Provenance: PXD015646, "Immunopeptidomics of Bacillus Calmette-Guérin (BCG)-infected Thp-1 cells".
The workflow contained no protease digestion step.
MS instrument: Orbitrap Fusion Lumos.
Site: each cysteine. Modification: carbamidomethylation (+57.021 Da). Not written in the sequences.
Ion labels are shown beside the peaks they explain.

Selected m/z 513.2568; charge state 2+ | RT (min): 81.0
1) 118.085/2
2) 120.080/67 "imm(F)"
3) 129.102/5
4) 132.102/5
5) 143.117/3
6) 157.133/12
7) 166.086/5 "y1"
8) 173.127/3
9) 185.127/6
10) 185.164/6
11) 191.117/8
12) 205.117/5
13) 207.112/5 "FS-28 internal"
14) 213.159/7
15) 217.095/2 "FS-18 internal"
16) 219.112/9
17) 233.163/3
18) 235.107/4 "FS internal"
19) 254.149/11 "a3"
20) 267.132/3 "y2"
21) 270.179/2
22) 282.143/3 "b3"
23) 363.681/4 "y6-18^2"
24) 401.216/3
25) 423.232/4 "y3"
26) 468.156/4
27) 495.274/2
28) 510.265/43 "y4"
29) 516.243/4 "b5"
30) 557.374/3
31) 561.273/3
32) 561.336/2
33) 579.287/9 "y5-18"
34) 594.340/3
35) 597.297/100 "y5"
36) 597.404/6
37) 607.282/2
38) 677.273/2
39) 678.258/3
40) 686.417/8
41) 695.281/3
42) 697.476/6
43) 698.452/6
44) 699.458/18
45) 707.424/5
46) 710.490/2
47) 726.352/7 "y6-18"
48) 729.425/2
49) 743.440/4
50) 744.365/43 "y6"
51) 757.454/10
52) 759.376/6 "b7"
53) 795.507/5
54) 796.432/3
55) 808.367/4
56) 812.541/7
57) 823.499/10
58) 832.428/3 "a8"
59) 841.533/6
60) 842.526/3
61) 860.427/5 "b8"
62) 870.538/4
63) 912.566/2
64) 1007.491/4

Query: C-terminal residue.
It is phenylalanine (F).

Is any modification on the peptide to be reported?
Yes. Modification entry: cyclisation to pyroglutamate on the N-terminus.

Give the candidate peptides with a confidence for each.
1) (-17.03)-QGIFSSRTF 99%

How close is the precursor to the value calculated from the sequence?
The calculated value is m/z 513.2562, and the resulting error is +1.2 ppm.

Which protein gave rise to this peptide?
Secretory carrier-associated membrane protein 2 (SCAMP2, O15127, Homo sapiens), residues 306 to 314.

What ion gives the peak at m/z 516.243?
Assignment for m/z 516.243: b5, i.e. the first 5 residues (QGIFS), charge 1+.